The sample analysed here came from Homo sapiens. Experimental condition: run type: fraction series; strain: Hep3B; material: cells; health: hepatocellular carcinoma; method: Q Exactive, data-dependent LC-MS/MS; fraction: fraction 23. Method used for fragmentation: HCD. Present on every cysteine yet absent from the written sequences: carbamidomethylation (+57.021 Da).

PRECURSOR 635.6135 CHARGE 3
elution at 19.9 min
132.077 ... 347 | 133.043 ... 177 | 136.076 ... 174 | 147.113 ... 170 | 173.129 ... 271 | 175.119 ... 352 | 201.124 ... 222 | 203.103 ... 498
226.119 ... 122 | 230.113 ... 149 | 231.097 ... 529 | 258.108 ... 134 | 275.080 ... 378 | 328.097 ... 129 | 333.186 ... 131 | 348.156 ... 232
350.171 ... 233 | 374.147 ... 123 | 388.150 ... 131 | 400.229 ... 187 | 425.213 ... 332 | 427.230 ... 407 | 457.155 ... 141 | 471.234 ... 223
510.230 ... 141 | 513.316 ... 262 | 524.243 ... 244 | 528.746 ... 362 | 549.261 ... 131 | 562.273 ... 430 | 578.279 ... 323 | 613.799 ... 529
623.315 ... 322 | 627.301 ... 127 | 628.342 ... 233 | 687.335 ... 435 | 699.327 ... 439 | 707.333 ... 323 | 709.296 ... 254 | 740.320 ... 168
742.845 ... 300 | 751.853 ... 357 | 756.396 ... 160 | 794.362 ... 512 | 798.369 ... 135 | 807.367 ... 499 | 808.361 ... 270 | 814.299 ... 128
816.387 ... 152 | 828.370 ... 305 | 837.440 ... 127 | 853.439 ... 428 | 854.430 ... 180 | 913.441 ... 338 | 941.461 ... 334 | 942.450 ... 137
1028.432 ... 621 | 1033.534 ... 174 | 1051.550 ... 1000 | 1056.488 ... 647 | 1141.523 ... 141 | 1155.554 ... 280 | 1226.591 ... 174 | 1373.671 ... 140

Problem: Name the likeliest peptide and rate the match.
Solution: NCQEFAVDLEHHSYR (0.99)

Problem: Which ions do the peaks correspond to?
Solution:
175.119  y1 +R
425.213  y3 +SY
562.273  y4 +H
699.327  y5 +H
350.171  y5++
828.370  y6 +E
941.461  y7 +L
471.234  y7++
1056.488  y8 +D
528.746  y8++
1155.554  y9 +V
578.279  y9++
1226.591  y10 +A
613.799  y10++
1373.671  y11 +F
687.335  y11++
751.853  y12++ +E
275.080  b2 +NC
742.845  y12-H2O++
807.367  y13-NH3++
230.113  int QE-CO
258.108  int QE
348.156  int EFA
133.043  immonium C(cam)
136.076  immonium Y